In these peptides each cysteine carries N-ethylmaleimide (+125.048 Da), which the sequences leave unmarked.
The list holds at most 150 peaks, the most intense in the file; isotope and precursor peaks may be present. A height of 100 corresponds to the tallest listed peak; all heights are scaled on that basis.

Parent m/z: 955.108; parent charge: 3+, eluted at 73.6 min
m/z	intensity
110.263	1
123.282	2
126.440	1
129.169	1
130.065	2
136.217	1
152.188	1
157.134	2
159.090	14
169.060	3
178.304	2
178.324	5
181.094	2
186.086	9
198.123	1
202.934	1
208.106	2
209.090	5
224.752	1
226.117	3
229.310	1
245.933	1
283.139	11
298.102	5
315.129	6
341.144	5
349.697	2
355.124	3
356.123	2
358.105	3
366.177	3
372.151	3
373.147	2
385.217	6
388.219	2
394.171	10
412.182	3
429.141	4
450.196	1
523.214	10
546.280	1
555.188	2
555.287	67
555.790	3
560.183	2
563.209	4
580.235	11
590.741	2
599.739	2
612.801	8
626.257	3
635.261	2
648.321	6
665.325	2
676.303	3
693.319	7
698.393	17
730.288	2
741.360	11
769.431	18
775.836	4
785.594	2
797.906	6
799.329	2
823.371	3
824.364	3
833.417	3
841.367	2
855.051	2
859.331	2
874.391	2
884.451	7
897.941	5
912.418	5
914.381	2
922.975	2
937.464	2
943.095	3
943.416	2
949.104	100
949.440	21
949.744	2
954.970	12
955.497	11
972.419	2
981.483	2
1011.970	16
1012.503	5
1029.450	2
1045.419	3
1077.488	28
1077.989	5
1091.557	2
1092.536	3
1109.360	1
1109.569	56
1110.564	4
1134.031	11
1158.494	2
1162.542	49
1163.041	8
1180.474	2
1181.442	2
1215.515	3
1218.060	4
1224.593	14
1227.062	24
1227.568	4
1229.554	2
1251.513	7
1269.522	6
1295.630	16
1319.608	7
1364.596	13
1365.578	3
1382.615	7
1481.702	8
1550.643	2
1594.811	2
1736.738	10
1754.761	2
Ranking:
  QPGQEGLMCEALWADPQDAPGRGPSK - 0.99
Modified residues: only the fixed ones
Share of listed intensity explained: 85%
Bonds covered: 20 of 25
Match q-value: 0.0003
Precursor neutral mass: 2862.302 Da
Residues the ladder does not order: P20-R22, G23-K26
Explained peaks:
949.104  precursor-H2O+++
555.287  y11++
1109.569  y11
1162.542  y21++
1077.488  y19++
1227.062  y22++
949.440  precursor-H2O+++ 13C
769.431  y8
698.393  y7
1011.970  y18++
1295.630  y13
1224.593  y12
159.090  Imm-W
1364.596  b12-H2O
283.139  b3
741.360  y14++
1134.031  y20++
580.235  b6-NH3
1736.738  b15-H2O
394.171  b4-NH3
523.214  b5-NH3
186.086  int(GQ)
1163.041  y21++ 13C
612.801  y12++
1481.702  y14
693.319  b7-NH3
1319.608  y24++
884.451  y9
1382.615  b12
1251.513  b11-H2O
648.321  y13++
385.217  y8++
1269.522  b11
797.906  y15++
315.129  int(GQE)
912.418  y25+++
1012.503  y10
341.144  int(DPQ)
1077.989  y19++ 13C
209.090  b2-NH3
897.941  y17++
1227.568  y22++ 13C
1110.564  y11 13C
1218.060  y22-H2O++
429.141  int(CEA)
555.790  y11++ 13C
833.417  y16++
412.182  int(PGQE)
226.117  b2
372.151  int(GQEG)
1092.536  y11-NH3
823.371  b8-H2O
824.364  b8-NH3
1365.578  b12-NH3
358.105  int(CE)
349.697  y7++
373.147  int(WAD)
1180.474  b10-H2O
1091.557  y11-H2O
1754.761  b15
388.219  y4
1229.554  b22-H2O++
560.183  int(MCEA)
208.106  b2-H2O
1594.811  y15
546.280  y11-H2O++
198.123  a2

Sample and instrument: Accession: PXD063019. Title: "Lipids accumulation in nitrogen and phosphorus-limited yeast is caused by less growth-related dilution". Species listed for the study: Yarrowia lipolytica and Rhodotorula toruloides. Sample details: strain: IFO0880; material: cells; method: label-free data-dependent acquisition, Orbitrap Fusion Lumos. The sample was digested using trypsin. Fragmentation | HCD.